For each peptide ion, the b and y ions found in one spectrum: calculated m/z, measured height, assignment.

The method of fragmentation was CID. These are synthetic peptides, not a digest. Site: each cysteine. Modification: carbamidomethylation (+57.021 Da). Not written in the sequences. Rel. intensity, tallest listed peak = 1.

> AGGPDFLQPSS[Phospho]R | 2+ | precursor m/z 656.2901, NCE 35
526.202|1.000 (y(4));
786.378|0.640 (b(8));
592.261|0.250 (y(10)++);
767.345|0.190 (y(6));
545.235|0.180 (b(6));
563.750|0.130 (y(9)++);
398.167|0.120 (b(5));
429.149|0.120 (y(3));
914.413|0.090 (y(7));
620.772|0.080 (y(11)++);
515.224|0.060 (y(8)++);
883.431|0.040 (b(9));
342.117|0.030 (y(2));
283.140|0.020 (b(4));
384.176|0.020 (y(6)++);
970.463|0.020 (b(10));
1137.461|0.020 (b(11));
1029.440|0.010 (y(8))